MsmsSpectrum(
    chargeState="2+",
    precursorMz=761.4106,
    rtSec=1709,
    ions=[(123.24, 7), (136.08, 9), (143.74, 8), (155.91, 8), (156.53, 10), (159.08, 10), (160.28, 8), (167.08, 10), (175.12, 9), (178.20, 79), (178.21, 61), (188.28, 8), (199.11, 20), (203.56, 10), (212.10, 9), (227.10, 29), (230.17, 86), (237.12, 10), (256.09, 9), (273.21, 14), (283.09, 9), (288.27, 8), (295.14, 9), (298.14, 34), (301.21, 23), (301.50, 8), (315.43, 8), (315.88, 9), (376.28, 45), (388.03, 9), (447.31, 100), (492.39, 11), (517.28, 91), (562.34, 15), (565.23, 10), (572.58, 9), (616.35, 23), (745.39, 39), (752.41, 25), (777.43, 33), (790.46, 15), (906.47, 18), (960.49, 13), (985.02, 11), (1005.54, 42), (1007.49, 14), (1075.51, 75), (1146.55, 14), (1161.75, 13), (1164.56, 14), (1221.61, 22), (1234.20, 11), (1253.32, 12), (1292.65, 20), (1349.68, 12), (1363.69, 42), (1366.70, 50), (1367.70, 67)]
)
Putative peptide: [TMT6plex]-ATDVESQDAK[TMT6plex]
Confidence: 0.99
Precursor error: -1.4 ppm
Bonds covered: 7 of 9
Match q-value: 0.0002
Observed mass: 1520.807 Da
Labelled peaks:
tag ion 230.17
a1 273.21
b1 301.21
y1 376.28
y2 447.31
b3 517.28
y3 562.34
b4 616.35
b5 745.39
parent-H2O^2 752.41
y5 777.43
y6 906.47
b7 960.49
y7 1005.54
b8 1075.51
b9 1146.55
y9 1221.61

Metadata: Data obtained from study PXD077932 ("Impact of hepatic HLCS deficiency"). This sample is of Mus musculus origin. Liver lysed in 8 M urea/TEAB, digested with LysC and trypsin, TMT 10-plex labelled, basic pH reverse-phase fractionation into 24 fractions, each run 2 h on Easy nLC 1200 with Orbitrap Fusion Lumos, HCD MS2. Conditions of this sample: run type: fraction series; material: liver; genotype: Hlcs floxed; time: 24 h fasted; tmt mix: eGFP-injected control and iCre-injected Hlcs liver knockout; fraction: 11. Digestion enzyme: trypsin. Instrument: Orbitrap Fusion Lumos (fragmentation by HCD).